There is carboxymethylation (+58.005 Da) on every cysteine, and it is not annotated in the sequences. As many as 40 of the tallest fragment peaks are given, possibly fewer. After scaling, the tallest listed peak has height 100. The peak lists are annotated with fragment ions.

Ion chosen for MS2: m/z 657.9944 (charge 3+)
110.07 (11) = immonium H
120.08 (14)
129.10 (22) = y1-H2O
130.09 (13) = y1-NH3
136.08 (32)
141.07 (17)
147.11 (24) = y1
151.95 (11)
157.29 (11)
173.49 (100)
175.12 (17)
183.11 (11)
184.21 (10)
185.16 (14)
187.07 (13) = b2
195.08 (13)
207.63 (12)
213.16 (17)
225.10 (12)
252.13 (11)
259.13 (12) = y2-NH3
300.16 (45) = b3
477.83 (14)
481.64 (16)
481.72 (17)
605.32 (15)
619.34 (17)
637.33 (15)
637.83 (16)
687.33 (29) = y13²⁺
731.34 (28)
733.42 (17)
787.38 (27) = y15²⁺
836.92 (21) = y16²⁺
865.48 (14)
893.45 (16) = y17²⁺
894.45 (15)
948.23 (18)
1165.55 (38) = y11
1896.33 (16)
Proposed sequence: ADLVISHAGAGSCLETLEK
Probability: 90%
Modifications: only the fixed ones
Chemical formula: C83H138N22O31S
Calculated monoisotopic mass: 1970.9619 Da
Precursor mass error: -0.3 ppm
Bond coverage: 6 of 18
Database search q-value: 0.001
Protein: UDP-N-acetylglucosamine transferase subunit ALG13 (ALG13, Q9NP73)
Measured neutral mass: 1970.961 Da
Order not shown by the fragments: A1-D2, I5-S6, H7-A8, G9-E18

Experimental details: The analysed material came from Homo sapiens. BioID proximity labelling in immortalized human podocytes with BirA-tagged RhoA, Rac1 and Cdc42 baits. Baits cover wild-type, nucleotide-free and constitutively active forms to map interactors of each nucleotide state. Recorded for this sample: material: immortalized podocytes, streptavidin pulldown; treatment: BioID bait Rac1; genotype: wild type. Proteolytic enzyme: trypsin. Mass spectrometer used: Orbitrap Fusion.